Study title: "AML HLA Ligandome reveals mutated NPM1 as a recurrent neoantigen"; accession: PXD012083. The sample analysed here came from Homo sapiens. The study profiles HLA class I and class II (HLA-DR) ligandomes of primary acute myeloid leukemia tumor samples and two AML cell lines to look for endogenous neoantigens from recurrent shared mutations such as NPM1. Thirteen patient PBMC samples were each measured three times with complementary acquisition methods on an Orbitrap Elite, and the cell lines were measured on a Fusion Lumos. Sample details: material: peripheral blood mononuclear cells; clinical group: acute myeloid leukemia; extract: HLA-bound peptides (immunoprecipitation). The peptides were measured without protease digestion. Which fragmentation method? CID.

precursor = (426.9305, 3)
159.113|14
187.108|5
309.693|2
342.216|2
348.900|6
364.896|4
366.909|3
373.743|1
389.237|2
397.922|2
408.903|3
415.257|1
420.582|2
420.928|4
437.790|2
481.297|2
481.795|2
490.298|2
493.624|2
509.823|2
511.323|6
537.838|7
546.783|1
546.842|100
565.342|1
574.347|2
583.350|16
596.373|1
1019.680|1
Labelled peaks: y3 = 389.237; y5(2+) = 309.693; y6(2+) = 373.743; y7(2+) = 437.790; y8(2+) = 511.323; y9(2+) = 546.842; y9(3+) = 364.896; y10(2+) = 596.373; y10(3+) = 397.922; b2 = 187.108; b9(2+) = 509.823; b10(2+) = 574.347; y9-H2O(2+) = 537.838; b10-H2O(2+) = 565.342; a2 = 159.113; prec-H2O(3+) = 420.928
First choice: SVAFKKTKKEI
Assignment confidence: near certain
Other contenders: none
PTMs: none
Calculated mass: 1277.7707 Da
Precursor mass error: -0.8 ppm
Matched intensity: 78%
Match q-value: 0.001
From protein: Histone H1.0 (H1-0, P07305)
Position in protein: 104-114
Species: Homo sapiens
Precursor neutral mass: 1277.770 Da